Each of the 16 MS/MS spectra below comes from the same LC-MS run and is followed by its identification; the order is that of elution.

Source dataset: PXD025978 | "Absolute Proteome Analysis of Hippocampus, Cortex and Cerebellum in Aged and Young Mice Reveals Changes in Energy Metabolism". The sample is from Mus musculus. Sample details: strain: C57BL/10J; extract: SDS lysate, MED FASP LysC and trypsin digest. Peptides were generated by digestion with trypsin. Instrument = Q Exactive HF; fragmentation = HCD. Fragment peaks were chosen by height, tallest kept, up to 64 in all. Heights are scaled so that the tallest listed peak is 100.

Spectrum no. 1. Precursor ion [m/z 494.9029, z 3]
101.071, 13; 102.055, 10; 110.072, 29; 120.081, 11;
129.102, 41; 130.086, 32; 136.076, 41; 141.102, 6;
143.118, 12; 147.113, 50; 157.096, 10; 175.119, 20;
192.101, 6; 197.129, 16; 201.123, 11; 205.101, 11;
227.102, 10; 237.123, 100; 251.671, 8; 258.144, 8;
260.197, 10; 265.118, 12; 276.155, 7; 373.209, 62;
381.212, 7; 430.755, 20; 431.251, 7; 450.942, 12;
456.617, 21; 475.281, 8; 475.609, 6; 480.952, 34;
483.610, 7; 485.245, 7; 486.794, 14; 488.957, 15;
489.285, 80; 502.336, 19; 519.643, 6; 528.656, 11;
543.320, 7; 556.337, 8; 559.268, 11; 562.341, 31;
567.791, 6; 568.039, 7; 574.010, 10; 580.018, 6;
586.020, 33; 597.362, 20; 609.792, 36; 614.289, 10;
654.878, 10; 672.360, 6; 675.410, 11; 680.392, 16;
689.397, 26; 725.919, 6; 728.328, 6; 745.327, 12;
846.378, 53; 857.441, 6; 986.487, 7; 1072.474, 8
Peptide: TYTMEGVRGDPEK
Reliability: very strong
Other contenders: none close
Theoretical neutral mass: 1481.6820 Da
Intensity explained: 36%
Observed mass: 1481.687 Da
Explained peaks:
147.113: y1
276.155: y2
373.209: y3
857.441: y8
986.487: y9
559.268: y10++
609.792: y11++
265.118: b2
129.102: y1-H2O
130.086: y1-NH3
258.144: y2-H2O
237.123: a2
102.055: Imm-E
136.076: Imm-Y

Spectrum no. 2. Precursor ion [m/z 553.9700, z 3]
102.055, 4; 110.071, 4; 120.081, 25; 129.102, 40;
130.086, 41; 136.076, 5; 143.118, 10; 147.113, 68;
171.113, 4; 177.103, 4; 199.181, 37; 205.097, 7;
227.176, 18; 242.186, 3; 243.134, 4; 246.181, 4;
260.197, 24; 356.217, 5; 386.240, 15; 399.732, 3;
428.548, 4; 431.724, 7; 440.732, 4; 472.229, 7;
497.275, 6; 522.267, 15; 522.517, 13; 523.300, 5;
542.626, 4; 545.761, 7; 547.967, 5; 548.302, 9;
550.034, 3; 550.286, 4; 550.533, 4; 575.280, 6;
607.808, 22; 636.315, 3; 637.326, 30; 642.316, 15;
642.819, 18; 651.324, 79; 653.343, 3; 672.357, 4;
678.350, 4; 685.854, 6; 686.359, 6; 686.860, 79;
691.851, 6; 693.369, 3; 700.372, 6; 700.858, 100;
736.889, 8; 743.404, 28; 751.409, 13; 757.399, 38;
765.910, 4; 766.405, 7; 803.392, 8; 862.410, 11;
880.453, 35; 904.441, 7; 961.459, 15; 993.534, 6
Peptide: GLSRVERAGACNSVIK
Reliability: strong
Other contenders: none close
Theoretical neutral mass: 1658.8886 Da
Intensity explained: 51%
Observed mass: 1658.888 Da
Explained peaks:
147.113: y1
260.197: y2
431.724: y9++
171.113: b2
399.732: b7++
607.808: b12++
651.324: b13++
700.858: b14++
757.399: b15++
129.102: y1-H2O
130.086: y1-NH3
242.186: y2-H2O
693.369: y13-NH3++
736.889: y14-NH3++
642.316: b13-H2O++
691.851: b14-H2O++
143.118: a2
547.967: precursor-H2O+++
102.055: Imm-E
548.302: precursor-H2O+++ 13C
642.819: b13-H2O++ 13C
Further peaks fit a co-eluting peptide: LLEVEHPAAK, charge 2, m/z 553.81; its peaks: b2 227.176, b3 356.217, y4 386.240, y5 523.300, y7 751.409, y8 880.453, y9 993.534

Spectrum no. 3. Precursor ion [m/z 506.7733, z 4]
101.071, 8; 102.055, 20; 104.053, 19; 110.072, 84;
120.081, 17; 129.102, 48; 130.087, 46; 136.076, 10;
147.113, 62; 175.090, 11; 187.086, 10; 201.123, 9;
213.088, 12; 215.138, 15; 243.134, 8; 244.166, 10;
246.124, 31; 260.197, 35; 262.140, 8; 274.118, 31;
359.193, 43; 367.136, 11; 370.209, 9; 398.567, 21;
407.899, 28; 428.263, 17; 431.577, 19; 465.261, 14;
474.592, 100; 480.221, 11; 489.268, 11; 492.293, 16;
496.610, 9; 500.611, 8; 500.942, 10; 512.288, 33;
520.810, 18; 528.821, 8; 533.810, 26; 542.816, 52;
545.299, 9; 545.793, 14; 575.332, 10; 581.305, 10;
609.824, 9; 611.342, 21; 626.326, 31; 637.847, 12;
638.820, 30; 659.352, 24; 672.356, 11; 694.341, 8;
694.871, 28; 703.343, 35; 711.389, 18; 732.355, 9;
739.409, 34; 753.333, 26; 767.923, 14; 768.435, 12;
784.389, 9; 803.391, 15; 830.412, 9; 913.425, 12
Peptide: GQRRSSVLVTHAELMPDK
Reliability: very strong
Other contenders: none close
Theoretical neutral mass: 2023.0633 Da
Intensity explained: 54%
Observed mass: 2023.064 Da
Explained peaks:
147.113: y1
262.140: y2
359.193: y3
732.355: y6
803.391: y7
672.356: b6
492.293: b9++
542.816: b10++
611.342: b11++
407.899: b11+++
431.577: b12+++
711.389: b13++
474.592: b13+++
767.923: b14++
512.288: b14+++
129.102: y1-H2O
130.087: y1-NH3
533.810: b10-H2O++
201.123: int. VT
213.088: int. PD
215.138: int. EL-CO
243.134: int. EL
101.071: Imm-Q
102.055: Imm-E
104.053: Imm-M
110.072: Imm-H

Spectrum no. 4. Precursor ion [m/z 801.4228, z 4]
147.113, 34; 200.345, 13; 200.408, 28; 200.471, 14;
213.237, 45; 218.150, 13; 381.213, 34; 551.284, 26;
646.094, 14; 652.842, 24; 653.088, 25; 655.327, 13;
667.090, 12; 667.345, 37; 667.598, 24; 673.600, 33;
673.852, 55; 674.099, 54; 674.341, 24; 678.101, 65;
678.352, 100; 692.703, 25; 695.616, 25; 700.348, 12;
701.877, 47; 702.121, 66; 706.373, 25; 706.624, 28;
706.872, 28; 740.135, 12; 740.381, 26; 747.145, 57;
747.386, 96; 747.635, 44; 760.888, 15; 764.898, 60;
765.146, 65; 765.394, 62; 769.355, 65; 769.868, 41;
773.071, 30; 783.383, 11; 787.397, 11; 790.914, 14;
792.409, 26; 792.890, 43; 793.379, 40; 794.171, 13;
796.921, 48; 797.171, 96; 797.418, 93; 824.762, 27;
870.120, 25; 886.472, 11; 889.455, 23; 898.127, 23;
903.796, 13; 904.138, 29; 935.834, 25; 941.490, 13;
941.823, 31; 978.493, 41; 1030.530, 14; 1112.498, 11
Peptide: LRPTRTSSESIYSRPGSSIPGSPGHTIYAK
Reliability: strong
Other contenders: none close
Theoretical neutral mass: 3201.6531 Da
Intensity explained: 25%
Observed mass: 3201.662 Da
Explained peaks:
147.113: y1
218.150: y2
381.213: y3
886.472: y8
1030.530: y10
978.493: y28+++
692.703: b19+++
773.071: b22+++
870.120: b25+++
903.796: b26+++
941.490: b27+++
796.921: precursor-H2O++++
797.171: precursor-NH3++++
797.418: precursor-NH3++++ 13C
904.138: b26+++ 13C
941.823: b27+++ 13C

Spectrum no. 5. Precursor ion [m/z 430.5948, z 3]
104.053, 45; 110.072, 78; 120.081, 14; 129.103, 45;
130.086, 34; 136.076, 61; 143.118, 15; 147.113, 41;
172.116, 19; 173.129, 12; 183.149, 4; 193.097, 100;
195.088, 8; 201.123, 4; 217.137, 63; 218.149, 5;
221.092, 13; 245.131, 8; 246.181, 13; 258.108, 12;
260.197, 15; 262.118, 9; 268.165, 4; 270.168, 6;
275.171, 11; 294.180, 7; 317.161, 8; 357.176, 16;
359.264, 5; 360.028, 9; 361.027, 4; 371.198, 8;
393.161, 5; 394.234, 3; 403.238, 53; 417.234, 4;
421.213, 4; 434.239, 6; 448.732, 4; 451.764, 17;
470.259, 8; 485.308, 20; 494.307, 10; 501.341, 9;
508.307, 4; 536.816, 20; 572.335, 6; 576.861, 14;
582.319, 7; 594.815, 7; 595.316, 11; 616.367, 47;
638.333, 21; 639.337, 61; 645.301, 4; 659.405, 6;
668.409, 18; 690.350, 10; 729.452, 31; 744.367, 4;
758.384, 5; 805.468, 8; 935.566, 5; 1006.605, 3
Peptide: HGLLRLDPIGAK
Reliability: very strong
Other contenders: none close
Theoretical neutral mass: 1288.7616 Da
Intensity explained: 34%
Observed mass: 1288.763 Da
Explained peaks:
147.113: y1
218.149: y2
275.171: y3
485.308: y5
576.861: y11++
195.088: b2
805.468: b7
403.238: b7++
451.764: b8++
508.307: b9++
536.816: b10++
572.335: b11++
129.103: y1-H2O
130.086: y1-NH3
201.123: y2-NH3
582.319: y6-H2O
394.234: b7-H2O++
268.165: int. PIG
110.072: Imm-H

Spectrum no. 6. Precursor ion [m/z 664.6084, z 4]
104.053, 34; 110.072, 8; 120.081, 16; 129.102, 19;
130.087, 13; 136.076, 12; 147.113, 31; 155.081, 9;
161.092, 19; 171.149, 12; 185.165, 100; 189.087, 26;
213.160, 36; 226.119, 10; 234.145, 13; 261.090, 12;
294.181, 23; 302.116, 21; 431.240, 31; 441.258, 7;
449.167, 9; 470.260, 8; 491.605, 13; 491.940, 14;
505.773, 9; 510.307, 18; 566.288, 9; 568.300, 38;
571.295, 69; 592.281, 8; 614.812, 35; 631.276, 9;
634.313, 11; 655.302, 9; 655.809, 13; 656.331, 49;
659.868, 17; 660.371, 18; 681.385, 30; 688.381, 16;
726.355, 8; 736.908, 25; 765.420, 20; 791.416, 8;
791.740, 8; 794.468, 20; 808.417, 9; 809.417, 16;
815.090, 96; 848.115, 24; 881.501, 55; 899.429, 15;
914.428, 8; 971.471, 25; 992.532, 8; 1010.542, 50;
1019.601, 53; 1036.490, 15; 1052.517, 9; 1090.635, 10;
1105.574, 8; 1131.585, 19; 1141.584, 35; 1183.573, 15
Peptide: IVAERPGTNSTGPGPMAPPRAPGPLSK
Reliability: strong
Other contenders: none close
Theoretical neutral mass: 2654.3963 Da
Intensity explained: 42%
Observed mass: 2654.404 Da
Explained peaks:
147.113: y1
234.145: y2
1019.601: y10
510.307: y10++
1090.635: y11
659.868: y13++
688.381: y14++
736.908: y15++
491.605: y15+++
765.420: y16++
791.416: y24+++
815.090: y25+++
848.115: y26+++
213.160: b2
129.102: y1-H2O
130.087: y1-NH3
185.165: a2
226.119: int. APG
104.053: Imm-M
491.940: y15+++ 13C
660.371: y13++ 13C

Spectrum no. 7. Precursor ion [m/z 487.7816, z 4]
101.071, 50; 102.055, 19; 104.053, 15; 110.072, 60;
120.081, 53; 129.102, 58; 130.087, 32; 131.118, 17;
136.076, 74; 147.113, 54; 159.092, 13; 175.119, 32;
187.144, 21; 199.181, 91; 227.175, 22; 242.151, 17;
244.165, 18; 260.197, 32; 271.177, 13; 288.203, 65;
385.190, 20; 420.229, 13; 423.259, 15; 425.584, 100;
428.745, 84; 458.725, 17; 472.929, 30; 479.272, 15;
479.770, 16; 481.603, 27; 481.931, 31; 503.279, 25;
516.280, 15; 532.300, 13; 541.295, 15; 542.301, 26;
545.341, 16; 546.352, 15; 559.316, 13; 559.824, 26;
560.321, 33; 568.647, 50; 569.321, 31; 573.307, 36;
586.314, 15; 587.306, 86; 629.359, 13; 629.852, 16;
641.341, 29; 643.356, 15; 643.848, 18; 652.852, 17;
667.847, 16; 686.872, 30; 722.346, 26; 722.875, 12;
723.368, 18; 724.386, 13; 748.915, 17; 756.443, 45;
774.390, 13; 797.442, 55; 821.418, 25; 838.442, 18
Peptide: IIQPLDREVQPVHYLK
Reliability: very strong
Other contenders: none close
Theoretical neutral mass: 1947.0942 Da
Intensity explained: 34%
Observed mass: 1947.097 Da
Explained peaks:
147.113: y1
260.197: y2
423.259: y3
560.321: y4
756.443: y6
748.915: y12++
797.442: y13++
227.175: b2
129.102: y1-H2O
130.087: y1-NH3
199.181: a2
101.071: Imm-Q
102.055: Imm-E
110.072: Imm-H
136.076: Imm-Y

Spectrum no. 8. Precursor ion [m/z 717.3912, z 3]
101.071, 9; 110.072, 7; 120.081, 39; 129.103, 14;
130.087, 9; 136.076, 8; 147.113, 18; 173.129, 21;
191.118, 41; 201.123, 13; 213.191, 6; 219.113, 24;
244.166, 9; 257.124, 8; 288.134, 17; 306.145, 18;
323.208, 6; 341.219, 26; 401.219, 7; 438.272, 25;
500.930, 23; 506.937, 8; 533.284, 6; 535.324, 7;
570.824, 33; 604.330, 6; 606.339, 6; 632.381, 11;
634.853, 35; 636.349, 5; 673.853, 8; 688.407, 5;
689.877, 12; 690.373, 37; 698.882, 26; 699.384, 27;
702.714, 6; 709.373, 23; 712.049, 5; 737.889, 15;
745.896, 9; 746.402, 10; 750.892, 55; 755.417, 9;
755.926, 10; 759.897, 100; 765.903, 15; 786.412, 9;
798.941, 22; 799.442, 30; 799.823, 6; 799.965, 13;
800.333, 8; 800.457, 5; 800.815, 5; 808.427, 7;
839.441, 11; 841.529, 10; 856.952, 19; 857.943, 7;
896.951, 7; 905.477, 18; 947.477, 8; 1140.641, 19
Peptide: (ac)-MNRFGTRLVGATATPPPPPK
Reliability: strong
Other contenders: none close
Theoretical neutral mass: 2149.1466 Da
Intensity explained: 41%
Observed mass: 2149.152 Da
Explained peaks:
147.113: y1
244.166: y2
341.219: y3
438.272: y4
535.324: y5
632.381: y6
673.853: b12++
709.373: b13++
759.897: b14++
808.427: b15++
856.952: b16++
905.477: b17++
129.103: y1-H2O
130.087: y1-NH3
323.208: y3-H2O
750.892: b14-H2O++
288.134: int. FGT-H2O
306.145: int. FGT
120.081: Imm-F

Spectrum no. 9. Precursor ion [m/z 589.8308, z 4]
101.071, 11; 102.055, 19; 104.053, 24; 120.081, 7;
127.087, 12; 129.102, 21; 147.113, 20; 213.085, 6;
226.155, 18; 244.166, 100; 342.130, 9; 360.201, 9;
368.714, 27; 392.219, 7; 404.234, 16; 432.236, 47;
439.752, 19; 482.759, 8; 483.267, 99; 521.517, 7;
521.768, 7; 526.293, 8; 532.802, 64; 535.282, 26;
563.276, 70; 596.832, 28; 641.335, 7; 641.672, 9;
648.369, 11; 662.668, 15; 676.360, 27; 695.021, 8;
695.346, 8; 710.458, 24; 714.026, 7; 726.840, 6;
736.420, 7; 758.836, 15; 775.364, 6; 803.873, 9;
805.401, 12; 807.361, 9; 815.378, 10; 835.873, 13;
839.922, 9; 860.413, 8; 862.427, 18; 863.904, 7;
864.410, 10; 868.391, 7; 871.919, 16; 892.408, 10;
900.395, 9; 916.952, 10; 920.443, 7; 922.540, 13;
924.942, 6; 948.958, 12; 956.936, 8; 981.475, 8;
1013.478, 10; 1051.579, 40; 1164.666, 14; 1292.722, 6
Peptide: VELRVLPDELQVSAAPPGPRGR
Reliability: strong
Other contenders: none close
Theoretical neutral mass: 2355.3023 Da
Intensity explained: 37%
Observed mass: 2355.294 Da
Explained peaks:
736.420: y7
368.714: y7++
404.234: y8++
439.752: y9++
483.267: y10++
532.802: y11++
596.832: y12++
710.458: b6
922.540: b8
1051.579: b9
526.293: b9++
1164.666: b10
1292.722: b11
360.201: y7-NH3++
342.130: int. PDE
101.071: Imm-Q
102.055: Imm-E

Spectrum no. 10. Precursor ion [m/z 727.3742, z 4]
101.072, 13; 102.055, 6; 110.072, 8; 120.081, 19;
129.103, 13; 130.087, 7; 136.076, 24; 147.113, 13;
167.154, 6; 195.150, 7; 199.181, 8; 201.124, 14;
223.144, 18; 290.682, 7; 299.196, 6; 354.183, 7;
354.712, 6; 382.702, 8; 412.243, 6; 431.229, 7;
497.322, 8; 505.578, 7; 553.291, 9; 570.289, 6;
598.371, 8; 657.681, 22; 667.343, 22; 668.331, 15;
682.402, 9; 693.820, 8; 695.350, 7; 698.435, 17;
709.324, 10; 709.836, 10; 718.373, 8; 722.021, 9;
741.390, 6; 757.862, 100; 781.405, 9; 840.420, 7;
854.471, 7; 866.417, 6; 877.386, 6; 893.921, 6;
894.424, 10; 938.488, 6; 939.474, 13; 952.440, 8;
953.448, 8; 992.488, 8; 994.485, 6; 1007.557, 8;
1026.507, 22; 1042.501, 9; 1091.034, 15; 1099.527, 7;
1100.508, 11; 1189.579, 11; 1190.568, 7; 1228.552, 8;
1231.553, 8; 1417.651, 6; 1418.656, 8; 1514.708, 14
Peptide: VRLQTQPPSLSGQPPMYSGTLDCFRK
Reliability: very strong
Other contenders: none close
Theoretical neutral mass: 2905.4579 Da
Intensity explained: 58%
Observed mass: 2905.468 Da
Explained peaks:
147.113: y1
553.291: y4
668.331: y5
781.405: y6
939.474: y8
1026.507: y9
1189.579: y10
1417.651: y12
709.324: y12++
1514.708: y13
757.862: y13++
505.578: y13+++
893.921: y16++
1042.501: y19++
1091.034: y20++
497.322: b4
598.371: b5
412.243: b7++
1007.557: b9
129.103: y1-H2O
130.087: y1-NH3
120.081: b2-NH3++
290.682: b5-H2O++
354.712: b6-H2O++
201.124: int. SL
570.289: int. PSLSGQ
101.072: Imm-Q
136.076: Imm-Y
894.424: y16++ 13C
1418.656: y12 13C

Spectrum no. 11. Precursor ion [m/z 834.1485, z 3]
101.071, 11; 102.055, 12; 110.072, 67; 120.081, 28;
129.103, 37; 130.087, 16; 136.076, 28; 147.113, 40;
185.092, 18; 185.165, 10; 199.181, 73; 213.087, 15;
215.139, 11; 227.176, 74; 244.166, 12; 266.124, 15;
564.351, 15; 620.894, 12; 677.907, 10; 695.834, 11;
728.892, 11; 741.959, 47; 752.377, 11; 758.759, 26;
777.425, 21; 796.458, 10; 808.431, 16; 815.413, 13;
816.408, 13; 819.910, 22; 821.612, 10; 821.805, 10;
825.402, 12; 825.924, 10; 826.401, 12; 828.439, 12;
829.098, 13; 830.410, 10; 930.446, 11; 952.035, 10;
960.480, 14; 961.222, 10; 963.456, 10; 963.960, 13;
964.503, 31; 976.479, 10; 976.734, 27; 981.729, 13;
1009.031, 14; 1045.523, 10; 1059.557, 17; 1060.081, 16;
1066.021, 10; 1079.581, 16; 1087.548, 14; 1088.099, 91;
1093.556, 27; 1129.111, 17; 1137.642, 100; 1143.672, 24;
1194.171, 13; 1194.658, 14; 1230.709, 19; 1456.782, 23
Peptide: ILVGTNLVRLSQLEGVNVERYK
Reliability: strong
Other contenders: none close
Theoretical neutral mass: 2499.4173 Da
Intensity explained: 44%
Observed mass: 2499.424 Da
Explained peaks:
147.113: y1
808.431: y6
1093.556: y9
952.035: y16++
1088.099: y19++
1137.642: y20++
758.759: y20+++
1194.171: y21++
227.176: b2
129.103: y1-H2O
130.087: y1-NH3
1079.581: y19-NH3++
1129.111: y20-NH3++
199.181: a2
101.071: Imm-Q
102.055: Imm-E
136.076: Imm-Y

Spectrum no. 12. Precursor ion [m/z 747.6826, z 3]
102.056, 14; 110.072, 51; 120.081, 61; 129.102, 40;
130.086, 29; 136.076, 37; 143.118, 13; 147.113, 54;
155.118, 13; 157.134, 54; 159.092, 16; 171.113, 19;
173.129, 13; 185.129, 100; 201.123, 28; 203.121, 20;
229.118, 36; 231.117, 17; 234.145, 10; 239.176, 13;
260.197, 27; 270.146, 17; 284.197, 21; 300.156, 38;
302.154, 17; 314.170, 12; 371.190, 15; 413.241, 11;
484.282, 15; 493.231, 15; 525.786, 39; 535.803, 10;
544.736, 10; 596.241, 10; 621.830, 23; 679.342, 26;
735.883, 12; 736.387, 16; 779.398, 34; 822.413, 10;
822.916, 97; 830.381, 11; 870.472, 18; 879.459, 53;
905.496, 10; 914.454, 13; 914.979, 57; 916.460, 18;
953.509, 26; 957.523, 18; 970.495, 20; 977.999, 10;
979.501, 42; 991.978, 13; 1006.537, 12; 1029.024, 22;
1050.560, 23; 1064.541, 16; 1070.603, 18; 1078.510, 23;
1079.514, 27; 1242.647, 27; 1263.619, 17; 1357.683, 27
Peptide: FSEHFSIHCCPPFTFLNSK
Reliability: strong
Other contenders: none close
Theoretical neutral mass: 2240.0183 Da
Intensity explained: 24%
Observed mass: 2240.026 Da
Explained peaks:
147.113: y1
234.145: y2
953.509: y8
1050.560: y9
525.786: y9++
493.231: b8++
544.736: b9++
596.241: b10++
129.102: y1-H2O
130.086: y1-NH3
830.381: b7-H2O
102.056: Imm-E
110.072: Imm-H
120.081: Imm-F
Further peaks fit a co-eluting peptide: LAVEALSSLDGDLSGRYYALK, charge 3, m/z 747.73; its peaks: b2 185.129, y2 260.197, b3 284.197, b4 413.241, y8 957.523, y9 1070.603, y11 1242.647, y12 1357.683

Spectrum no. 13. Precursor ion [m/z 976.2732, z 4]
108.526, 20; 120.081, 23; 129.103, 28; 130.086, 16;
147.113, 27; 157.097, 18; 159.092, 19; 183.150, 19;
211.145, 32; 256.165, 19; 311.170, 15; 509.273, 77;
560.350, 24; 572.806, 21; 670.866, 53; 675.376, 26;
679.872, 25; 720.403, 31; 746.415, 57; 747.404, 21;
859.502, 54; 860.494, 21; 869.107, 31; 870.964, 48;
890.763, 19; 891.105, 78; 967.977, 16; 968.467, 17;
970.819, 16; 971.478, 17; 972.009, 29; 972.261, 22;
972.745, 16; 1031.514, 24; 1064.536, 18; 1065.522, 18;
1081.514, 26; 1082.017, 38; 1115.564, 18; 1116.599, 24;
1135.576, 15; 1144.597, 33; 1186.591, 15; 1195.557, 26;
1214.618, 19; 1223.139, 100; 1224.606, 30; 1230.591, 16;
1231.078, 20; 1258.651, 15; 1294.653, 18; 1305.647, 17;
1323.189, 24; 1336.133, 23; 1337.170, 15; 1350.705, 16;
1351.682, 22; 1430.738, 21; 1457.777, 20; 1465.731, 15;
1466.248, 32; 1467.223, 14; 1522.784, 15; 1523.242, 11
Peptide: VYTRPEDLGLLTVPATQREESGSSLTEILADGRLSK
Reliability: strong
Other contenders: none close
Theoretical neutral mass: 3901.0433 Da
Intensity explained: 41%
Observed mass: 3901.064 Da
Explained peaks:
147.113: y1
560.350: y5
675.376: y6
746.415: y7
859.502: y8
1223.139: y23++
1323.189: y25++
1031.514: b9
1144.597: b10
572.806: b10++
679.872: b12++
1457.777: b13
1350.705: b25++
1465.731: b27++
129.103: y1-H2O
130.086: y1-NH3
1214.618: y23-NH3++
670.866: b12-H2O++
720.403: b13-H2O++
1116.599: a10
972.009: precursor-NH3++++
972.261: precursor-NH3++++ 13C

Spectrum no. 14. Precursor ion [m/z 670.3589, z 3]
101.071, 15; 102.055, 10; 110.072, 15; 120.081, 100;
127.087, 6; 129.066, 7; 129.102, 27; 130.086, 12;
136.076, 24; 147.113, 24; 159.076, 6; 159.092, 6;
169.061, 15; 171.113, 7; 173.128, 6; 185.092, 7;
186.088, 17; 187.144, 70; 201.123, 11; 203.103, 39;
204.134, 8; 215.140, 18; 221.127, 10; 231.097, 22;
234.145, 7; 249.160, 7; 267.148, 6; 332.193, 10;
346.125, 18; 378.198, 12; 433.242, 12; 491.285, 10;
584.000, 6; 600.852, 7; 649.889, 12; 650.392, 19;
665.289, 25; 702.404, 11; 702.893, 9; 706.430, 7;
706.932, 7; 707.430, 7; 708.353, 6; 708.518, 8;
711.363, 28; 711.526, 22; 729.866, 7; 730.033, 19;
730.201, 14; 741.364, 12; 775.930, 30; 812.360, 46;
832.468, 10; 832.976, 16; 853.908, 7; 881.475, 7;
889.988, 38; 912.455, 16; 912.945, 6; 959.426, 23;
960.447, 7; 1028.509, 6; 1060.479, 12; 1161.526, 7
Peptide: TEDLFENRLSSLIIGSSK
Reliability: strong
Other contenders: none close
Theoretical neutral mass: 2008.0477 Da
Intensity explained: 38%
Observed mass: 2008.055 Da
Explained peaks:
147.113: y1
234.145: y2
378.198: y4
491.285: y5
702.404: y13++
775.930: y14++
832.468: y15++
889.988: y16++
231.097: b2
346.125: b3
129.102: y1-H2O
130.086: y1-NH3
881.475: y16-NH3++
203.103: a2
102.055: Imm-E
120.081: Imm-F
832.976: y15++ 13C

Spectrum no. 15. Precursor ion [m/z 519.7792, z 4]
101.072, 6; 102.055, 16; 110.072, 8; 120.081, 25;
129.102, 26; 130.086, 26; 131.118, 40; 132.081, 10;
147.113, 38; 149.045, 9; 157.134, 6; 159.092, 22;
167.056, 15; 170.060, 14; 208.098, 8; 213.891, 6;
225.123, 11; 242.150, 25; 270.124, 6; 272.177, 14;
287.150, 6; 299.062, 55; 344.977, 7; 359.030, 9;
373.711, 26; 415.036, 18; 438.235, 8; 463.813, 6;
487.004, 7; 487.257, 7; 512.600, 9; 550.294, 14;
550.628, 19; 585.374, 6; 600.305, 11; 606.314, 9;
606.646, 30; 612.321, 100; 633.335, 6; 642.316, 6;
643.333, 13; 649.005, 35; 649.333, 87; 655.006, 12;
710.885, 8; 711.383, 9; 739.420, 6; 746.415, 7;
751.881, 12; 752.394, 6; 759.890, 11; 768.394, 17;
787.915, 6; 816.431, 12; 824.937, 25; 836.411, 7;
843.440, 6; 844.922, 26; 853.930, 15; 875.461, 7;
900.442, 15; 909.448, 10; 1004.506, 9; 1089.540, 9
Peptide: IQWIDRFIEELRTNDK
Reliability: very strong
Other contenders: none close
Theoretical neutral mass: 2075.0800 Da
Intensity explained: 47%
Observed mass: 2075.088 Da
Explained peaks:
147.113: y1
633.335: y5
746.415: y6
373.711: y6++
875.461: y7
438.235: y7++
1004.506: y8
710.885: y11++
768.394: y12++
512.600: y12+++
824.937: y13++
550.294: y13+++
612.321: y14+++
655.006: y15+++
242.150: b2
129.102: y1-H2O
130.086: y1-NH3
759.890: y12-NH3++
816.431: y13-NH3++
225.123: b2-NH3
101.072: Imm-Q
102.055: Imm-E
120.081: Imm-F
159.092: Imm-W
550.628: y13+++ 13C
711.383: y11++ 13C

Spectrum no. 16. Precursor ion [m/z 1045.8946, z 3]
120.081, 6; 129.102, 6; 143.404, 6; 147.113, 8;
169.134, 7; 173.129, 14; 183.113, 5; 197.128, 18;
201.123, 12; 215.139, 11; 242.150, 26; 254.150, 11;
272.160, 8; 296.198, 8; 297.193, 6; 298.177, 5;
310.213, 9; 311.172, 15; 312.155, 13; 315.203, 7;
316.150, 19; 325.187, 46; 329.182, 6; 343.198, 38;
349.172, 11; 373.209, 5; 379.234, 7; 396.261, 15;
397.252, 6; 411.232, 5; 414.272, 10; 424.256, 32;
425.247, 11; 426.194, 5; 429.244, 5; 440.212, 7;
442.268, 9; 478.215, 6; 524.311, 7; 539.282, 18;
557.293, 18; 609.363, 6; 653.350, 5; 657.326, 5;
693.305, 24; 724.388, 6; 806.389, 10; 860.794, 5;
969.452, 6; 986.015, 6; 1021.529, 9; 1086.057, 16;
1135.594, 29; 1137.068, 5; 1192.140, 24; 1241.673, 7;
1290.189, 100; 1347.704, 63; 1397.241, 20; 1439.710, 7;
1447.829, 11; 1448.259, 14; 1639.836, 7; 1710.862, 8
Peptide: AGLTVDPVIVEAFLASLSNRLYISQESDK
Reliability: very strong
Other contenders: none close
Theoretical neutral mass: 3134.6499 Da
Intensity explained: 83%
Observed mass: 3134.662 Da
Explained peaks:
147.113: y1
349.172: y3
478.215: y4
693.305: y6
806.389: y7
969.452: y8
1439.710: y12
1639.836: y14
1710.862: y15
986.015: y17++
1021.529: y18++
1086.057: y19++
1135.594: y20++
1192.140: y21++
1241.673: y22++
1290.189: y23++
1347.704: y24++
1397.241: y25++
242.150: b3
343.198: b4
442.268: b5
557.293: b6
129.102: y1-H2O
325.187: b4-H2O
424.256: b5-H2O
539.282: b6-H2O
315.203: a4
414.272: a5
169.134: int. PV-CO
173.129: int. TV-CO
183.113: int. TV-H2O
197.128: int. PV
201.123: int. TV
215.139: int. LT
254.150: int. GLT-H2O
272.160: int. GLT
310.213: int. PVI
311.172: int. ISQ-H2O
312.155: int. VDP
316.150: int. TVD
329.182: int. ISQ
609.363: int. PVIVEA
120.081: Imm-F